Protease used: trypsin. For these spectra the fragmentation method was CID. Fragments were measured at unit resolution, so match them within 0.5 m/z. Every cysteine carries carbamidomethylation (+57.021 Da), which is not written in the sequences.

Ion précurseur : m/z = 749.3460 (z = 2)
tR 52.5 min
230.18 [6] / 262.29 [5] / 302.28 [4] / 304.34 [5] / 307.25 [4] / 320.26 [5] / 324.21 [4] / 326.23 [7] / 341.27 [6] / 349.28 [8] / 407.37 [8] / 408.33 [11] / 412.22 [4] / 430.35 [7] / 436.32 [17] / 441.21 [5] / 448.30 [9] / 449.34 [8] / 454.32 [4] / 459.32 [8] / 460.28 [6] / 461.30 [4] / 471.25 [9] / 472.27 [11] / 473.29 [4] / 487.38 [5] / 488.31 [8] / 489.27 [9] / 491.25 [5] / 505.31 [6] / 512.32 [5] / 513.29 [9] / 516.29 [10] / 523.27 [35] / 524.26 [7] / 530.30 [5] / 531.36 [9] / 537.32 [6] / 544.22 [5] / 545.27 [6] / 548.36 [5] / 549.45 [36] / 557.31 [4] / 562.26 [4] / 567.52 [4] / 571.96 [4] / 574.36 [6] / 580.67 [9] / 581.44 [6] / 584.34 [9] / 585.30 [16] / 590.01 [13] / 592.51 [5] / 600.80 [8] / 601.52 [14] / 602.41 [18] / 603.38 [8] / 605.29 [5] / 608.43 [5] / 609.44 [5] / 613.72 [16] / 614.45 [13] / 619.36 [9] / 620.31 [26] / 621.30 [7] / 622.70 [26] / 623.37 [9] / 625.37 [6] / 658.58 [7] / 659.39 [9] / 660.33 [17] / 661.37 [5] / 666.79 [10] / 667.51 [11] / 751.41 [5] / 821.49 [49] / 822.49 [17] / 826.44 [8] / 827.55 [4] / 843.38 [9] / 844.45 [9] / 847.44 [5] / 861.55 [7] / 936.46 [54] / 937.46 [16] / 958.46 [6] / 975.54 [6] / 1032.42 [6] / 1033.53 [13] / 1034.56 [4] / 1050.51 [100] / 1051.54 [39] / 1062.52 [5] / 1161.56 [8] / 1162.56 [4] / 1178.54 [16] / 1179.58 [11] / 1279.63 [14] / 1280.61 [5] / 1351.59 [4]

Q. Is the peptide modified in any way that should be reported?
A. No, none to report.

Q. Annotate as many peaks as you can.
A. 262.29 [y2 +DK], 349.28 [y3 +S], 436.32 [y4 +S], 523.27 [y5 +S], 821.49 [y8 +ALN], 936.46 [y9 +D], 1050.51 [y10 +N], 1178.54 [y11 +Q], 590.01 [y11^2], 1279.63 [y12 +T], 320.26 [b3 +FAT], 448.30 [b4 +Q], 562.26 [b5 +N], 861.55 [b8 +DAL], 975.54 [b9 +N], 1062.52 [b10 +S], 1351.59 [b13 +SSD], 505.31 [y5-18], 619.36 [y6-18], 620.31 [y6-17], 1032.42 [y10-18], 1033.53 [y10-17], 1161.56 [y11-17], 302.28 [b3-18], 430.35 [b4-18], 544.22 [b5-18], 545.27 [b5-17], 659.39 [b6-18], 660.33 [b6-17], 843.38 [b8-18], 958.46 [b9-17], 524.26 [y5+i], 621.30 [y6-17+i], 661.37 [b6-17+i], 822.49 [y8+i], 937.46 [y9+i], 1051.54 [y10+i], 1162.56 [y11-17+i], 1179.58 [y11+i], 1280.61 [y12+i]

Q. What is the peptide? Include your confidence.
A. FATQNDALNSSSDK, very high, 99%

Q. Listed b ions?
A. b3, b4, b5, b8, b9, b10 and b13.

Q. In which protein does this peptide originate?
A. Cell wall surface anchor family protein (Bd2133, Q6ML84, Bdellovibrio bacteriovorus), residues 849 to 862.